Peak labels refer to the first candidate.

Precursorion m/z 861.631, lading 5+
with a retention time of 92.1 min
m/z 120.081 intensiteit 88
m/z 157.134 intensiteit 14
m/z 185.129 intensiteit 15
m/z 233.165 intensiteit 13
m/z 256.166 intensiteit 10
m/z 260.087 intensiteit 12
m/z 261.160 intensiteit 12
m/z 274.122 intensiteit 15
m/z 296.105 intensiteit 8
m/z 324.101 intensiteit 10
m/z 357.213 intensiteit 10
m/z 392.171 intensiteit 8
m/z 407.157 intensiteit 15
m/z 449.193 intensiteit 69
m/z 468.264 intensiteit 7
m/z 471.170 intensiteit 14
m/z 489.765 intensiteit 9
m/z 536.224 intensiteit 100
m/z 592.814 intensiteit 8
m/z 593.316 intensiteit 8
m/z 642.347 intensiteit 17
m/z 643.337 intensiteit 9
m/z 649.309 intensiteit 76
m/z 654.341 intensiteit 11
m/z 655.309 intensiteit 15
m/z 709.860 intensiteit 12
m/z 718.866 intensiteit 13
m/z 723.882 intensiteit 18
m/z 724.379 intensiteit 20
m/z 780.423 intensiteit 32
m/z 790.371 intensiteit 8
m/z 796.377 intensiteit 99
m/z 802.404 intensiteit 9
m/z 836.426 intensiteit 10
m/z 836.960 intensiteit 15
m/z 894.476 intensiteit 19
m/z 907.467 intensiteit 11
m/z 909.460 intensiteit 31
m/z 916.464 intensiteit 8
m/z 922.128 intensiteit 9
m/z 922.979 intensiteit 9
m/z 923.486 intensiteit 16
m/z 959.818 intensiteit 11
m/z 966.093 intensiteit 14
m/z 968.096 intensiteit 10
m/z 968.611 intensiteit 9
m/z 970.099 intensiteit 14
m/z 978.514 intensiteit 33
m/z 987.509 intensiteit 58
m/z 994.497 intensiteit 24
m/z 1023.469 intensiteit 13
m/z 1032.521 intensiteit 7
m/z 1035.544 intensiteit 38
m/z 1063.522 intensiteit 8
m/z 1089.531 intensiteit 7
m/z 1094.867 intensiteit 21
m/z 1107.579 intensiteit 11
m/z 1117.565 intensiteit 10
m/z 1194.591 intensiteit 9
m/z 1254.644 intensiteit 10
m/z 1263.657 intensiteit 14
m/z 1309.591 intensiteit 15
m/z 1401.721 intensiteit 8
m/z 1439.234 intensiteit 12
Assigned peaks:
y3 392.171
y4 449.193
y5 536.224
y6 649.309
y7 796.377
y8 909.460
y11 1194.591
b2 185.129
b3 256.166
b4 357.213
b12++ 592.814
b13++ 642.347
b14++ 723.882
b15++ 780.423
b16++ 836.960
b17++ 894.476
b18++ 922.979
b19++ 987.509
b21++ 1117.565
b31+++ 1094.867
b10-H2O 916.464
a2 157.134
int. LF-CO 233.165
int. SGD 260.087
int. LF 261.160
int. C[Carbamidomethyl]L 274.122
int. FSGD 407.157
imm. F 120.081
b12++ isotope 593.316
b14++ isotope 724.379
b18++ isotope 923.486
Best match: ALATPGHTQGHLVYLLDGEPYKGPSC[Carbamidomethyl]LFSGDLLFLSGC[Carbamidomethyl]GR (prob. 0.99)
Modifications: carbamidomethylation on C26 and carbamidomethylation on C38
Formula: C193H295N51O57S2
Species: Homo sapiens
Precursor neutral mass: 4303.119 Da
Residues the ladder does not order: A1-L2, P5-L12, P20-Y21, K22-S29, G30-D31, C38-R40

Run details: This one is from Homo sapiens. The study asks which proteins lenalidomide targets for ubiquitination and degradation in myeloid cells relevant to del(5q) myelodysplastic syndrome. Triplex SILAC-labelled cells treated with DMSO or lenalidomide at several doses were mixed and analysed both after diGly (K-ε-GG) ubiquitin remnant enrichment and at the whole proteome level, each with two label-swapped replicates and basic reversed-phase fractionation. Experimental condition: extract: whole proteome; method: triplex SILAC (light/medium/heavy), basic reversed-phase fractionation, Q Exactive; silac mix: light DMSO, medium lenalidomide 1 uM, heavy lenalidomide 10 uM; fraction: 09. The peptides come from proteins digested with trypsin. Fragmentation = HCD.